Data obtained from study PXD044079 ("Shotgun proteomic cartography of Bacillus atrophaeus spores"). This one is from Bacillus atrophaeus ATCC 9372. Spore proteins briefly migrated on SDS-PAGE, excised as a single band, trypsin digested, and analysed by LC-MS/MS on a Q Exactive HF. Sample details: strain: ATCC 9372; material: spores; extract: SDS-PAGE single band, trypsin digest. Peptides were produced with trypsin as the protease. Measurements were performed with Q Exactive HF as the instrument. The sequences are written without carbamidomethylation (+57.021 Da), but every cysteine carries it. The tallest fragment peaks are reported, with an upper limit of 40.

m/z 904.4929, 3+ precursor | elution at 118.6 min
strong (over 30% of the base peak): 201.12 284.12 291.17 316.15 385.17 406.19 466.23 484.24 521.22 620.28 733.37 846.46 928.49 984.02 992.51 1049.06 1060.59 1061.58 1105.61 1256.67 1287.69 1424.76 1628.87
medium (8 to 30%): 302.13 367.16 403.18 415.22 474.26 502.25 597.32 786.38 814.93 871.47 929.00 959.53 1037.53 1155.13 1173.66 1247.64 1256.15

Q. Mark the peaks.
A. y3 +GSK (291.17), y4 +D (406.19), y5 +D (521.22), y6 +V (620.28), y7 +L (733.37), y8 +I (846.46), y9 +L (959.53), y10 +T (1060.59), y11 +I (1173.66), y15 (1628.87), y15²⁺ (814.93), y16²⁺ +I (871.47), y17²⁺ +N (928.49), y18²⁺ +Q (992.51), y19²⁺ +L (1049.06), y20²⁺ +I (1105.61), y21²⁺ +V (1155.13), y23²⁺ +DS (1256.15), b2 +TV (201.12), b3 +D (316.15), b4 +S (403.18), b5 +V (502.25), b12 (1287.69), b13 +H (1424.76), y6-NH3²⁺ (302.13), y8-NH3²⁺ (415.22), y18-NH3²⁺ (984.02), y23-NH3²⁺ (1247.64), b4-H2O (385.17), b5-H2O (484.24), b6-H2O (597.32), a5 (474.26)

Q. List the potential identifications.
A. TVDSVILQNIGFHNITLILVDDGSK
Reliability: high